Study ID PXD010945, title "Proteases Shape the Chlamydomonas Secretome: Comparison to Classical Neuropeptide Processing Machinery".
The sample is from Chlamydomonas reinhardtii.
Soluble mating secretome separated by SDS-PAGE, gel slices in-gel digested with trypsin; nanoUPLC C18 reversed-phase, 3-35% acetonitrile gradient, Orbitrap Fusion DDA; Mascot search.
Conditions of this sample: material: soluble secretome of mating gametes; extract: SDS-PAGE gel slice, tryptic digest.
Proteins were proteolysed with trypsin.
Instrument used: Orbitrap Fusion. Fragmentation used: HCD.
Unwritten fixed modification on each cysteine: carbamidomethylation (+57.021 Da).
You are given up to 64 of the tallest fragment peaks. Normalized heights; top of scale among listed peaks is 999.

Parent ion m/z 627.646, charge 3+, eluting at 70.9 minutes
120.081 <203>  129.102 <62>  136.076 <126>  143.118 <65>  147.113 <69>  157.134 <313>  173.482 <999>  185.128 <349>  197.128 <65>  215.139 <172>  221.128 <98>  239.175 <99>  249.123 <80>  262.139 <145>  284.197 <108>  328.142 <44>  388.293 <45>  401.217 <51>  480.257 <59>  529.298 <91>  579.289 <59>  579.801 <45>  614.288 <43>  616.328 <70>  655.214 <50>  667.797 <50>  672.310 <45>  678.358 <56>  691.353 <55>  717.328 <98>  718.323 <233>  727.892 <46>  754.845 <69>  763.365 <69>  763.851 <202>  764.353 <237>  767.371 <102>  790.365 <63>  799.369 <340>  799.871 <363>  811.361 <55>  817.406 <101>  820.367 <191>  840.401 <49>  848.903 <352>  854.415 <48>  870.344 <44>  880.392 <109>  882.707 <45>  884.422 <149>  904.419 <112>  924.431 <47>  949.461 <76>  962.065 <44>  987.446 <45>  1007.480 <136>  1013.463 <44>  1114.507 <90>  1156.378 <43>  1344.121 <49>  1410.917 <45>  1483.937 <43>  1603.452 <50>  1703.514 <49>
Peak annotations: F immonium (120.081) | y1-18 (129.102) | Y immonium (136.076) | y1 (147.113) | a2 (157.134) | b2 (185.128) | y2 (262.139) | b3 (284.197) | y5 (529.298) | y6 (616.328) | y14-18^2+ (754.845) | y7 (763.365) | y14^2+ (763.851) | y14^2+ isotope (764.353) | y15-64^2+ (767.371) | y15-18^2+ (790.365) | y15^2+ (799.369) | y15^2+ isotope (799.871) | y16^2+ (848.903) | y17^2+ (884.422) | y9-64 (949.461) | y9 (1013.463) | y10 (1114.507)
Assignment: LAVAGAFHTSYM(ox)SPAVDK 99%
Mods: oxidation on M12
Formula: C84H129N21O26S
Monoisotopic mass: 1879.9138 Da
Bond coverage: 11 of 17
Neutral mass: 1879.916 Da
Order not fixed by the main ion series: G5-H8, S10-Y11, P14-V16